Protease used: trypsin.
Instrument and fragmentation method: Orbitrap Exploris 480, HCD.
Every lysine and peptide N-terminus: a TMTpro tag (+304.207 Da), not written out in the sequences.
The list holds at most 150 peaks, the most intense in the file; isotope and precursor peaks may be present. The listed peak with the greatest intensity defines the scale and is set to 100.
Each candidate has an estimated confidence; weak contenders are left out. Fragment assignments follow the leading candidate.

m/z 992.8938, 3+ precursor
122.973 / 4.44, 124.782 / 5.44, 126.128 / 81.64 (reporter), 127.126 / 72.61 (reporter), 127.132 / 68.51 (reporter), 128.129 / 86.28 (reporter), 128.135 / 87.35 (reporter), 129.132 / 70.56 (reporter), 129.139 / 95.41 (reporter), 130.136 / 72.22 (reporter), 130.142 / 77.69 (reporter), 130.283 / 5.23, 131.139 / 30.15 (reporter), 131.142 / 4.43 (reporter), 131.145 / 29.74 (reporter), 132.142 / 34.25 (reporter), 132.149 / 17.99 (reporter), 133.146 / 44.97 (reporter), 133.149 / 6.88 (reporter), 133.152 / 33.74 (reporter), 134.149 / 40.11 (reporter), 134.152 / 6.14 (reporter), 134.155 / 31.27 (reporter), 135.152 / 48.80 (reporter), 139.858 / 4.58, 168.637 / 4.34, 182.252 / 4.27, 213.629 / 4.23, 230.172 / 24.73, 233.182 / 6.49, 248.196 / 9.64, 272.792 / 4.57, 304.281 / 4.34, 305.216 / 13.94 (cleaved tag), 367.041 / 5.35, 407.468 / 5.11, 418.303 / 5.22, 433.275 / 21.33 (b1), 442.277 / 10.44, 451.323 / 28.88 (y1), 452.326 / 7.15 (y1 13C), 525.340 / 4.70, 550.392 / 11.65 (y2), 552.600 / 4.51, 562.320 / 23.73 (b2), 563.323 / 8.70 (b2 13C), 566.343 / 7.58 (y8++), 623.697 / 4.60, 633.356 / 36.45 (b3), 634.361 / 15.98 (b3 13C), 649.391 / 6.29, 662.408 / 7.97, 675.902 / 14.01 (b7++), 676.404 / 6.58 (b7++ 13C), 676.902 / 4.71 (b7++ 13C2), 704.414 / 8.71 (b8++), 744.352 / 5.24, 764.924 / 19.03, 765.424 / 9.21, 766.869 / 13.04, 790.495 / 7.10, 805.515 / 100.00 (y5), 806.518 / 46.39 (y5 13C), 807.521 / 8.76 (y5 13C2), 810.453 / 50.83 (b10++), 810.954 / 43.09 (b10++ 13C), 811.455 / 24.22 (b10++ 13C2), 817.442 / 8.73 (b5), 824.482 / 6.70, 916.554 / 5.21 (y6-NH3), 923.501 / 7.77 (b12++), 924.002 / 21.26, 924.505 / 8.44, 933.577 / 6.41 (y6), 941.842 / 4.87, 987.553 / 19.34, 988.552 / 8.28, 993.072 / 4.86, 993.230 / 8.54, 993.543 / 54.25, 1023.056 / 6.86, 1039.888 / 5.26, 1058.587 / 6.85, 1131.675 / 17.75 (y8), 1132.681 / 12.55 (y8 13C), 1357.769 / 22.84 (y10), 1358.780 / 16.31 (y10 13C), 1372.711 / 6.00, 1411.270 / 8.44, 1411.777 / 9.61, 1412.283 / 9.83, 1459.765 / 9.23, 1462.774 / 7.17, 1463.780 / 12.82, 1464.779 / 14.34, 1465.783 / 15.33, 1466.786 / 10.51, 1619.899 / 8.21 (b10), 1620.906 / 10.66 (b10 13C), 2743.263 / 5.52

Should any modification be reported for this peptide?
No, none.

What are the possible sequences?
QEAPSTKGPDPEPTQPGTVK
ID confidence: very high

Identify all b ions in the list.
b1, b2, b3, b5, b7, b8, b10 and b12.